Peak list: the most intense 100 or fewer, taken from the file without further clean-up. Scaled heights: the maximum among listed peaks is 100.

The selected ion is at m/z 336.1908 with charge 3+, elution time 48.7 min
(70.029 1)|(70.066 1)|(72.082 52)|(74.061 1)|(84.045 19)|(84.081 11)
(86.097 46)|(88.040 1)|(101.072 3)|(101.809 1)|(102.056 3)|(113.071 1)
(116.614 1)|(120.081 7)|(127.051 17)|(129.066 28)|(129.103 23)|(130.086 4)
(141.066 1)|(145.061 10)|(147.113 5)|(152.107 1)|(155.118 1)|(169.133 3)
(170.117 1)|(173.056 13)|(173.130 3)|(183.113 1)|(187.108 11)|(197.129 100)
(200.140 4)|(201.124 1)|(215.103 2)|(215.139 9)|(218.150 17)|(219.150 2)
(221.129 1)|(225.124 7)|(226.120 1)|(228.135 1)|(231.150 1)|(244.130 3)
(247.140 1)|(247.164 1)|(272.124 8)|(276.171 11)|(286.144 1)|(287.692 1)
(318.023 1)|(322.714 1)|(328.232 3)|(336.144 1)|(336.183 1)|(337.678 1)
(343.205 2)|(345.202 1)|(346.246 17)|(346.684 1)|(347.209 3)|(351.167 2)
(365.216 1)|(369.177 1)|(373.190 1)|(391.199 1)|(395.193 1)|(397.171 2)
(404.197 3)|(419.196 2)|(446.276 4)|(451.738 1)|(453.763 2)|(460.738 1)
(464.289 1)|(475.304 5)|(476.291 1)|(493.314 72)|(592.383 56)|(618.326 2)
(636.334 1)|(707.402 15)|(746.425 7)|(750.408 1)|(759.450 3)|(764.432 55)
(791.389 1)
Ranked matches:
  EIGDVFKAK (99%)
Modified residues: none
Error: +1.1 ppm
Intensity explained: 69%
Protein: Sorting and assembly machinery component 50 homolog (SAMM50, Q9Y512)
Residues: 66-74
Protein's organism: Homo sapiens
Order not fixed by the main ion series: E1-I2, G3-D4
Marked peaks:
72.082  immonium V
74.061  y1²⁺
84.045  immonium E-H2O
84.081  immonium K-NH3
86.097  immonium L/I
88.040  immonium D
102.056  a1
120.081  immonium F
129.103  y1-H2O
130.086  y1-NH3
145.061  int(GD-CO)
147.113  y1
173.056  int(GD)
187.108  int(DV-CO)
200.140  y2-H2O
201.124  y2-NH3
215.103  int(DV)
215.139  a2
218.150  y2
225.124  b2-H2O
247.164  y4²⁺
272.124  int(GDV)
276.171  int(FK)
345.202  y6-H2O²⁺
346.246  y3
347.209  int(FKA)
397.171  b4-H2O
419.196  int(GDVF)
446.276  int(VFKA)
475.304  y4-H2O
476.291  y4-NH3
493.314  y4
592.383  y5
746.425  y7-H2O
764.432  y7

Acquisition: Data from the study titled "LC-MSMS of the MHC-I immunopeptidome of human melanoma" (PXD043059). Species: Homo sapiens. Experimental condition: extract: MHC class I immunoprecipitated peptides. Which protease was used? None; the peptides were measured undigested. These spectra were measured on orbitrap.